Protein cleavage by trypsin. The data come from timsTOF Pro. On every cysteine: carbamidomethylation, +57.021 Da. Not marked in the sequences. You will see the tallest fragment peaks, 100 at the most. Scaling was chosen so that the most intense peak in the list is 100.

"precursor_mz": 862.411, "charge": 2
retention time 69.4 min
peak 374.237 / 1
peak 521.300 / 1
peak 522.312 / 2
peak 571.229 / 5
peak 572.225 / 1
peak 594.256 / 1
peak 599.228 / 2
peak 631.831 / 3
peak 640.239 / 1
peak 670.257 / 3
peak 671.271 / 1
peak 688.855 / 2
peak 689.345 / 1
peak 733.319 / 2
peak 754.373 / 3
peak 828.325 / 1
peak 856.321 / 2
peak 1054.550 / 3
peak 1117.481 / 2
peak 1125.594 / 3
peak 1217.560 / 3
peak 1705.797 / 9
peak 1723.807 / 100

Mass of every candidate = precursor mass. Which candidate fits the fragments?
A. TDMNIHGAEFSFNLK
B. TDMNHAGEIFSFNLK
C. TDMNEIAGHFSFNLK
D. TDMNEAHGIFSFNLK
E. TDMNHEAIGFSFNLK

Choice B (TDMNHAGEIFSFNLK). Matched fragment ions of the b and y series: 5 for A, 10 for B, 5 for C, 6 for D and 7 for E.

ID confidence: 99%
Explained peaks: 374.237 = y3; 521.300 = y4; 1054.550 = y9; 1125.594 = y10; 631.831 = y11++; 688.855 = y12++; 754.373 = y13++; 599.228 = b5; 670.257 = b6; 856.321 = b8; 571.229 = a5; 828.325 = a8; 1723.807 = p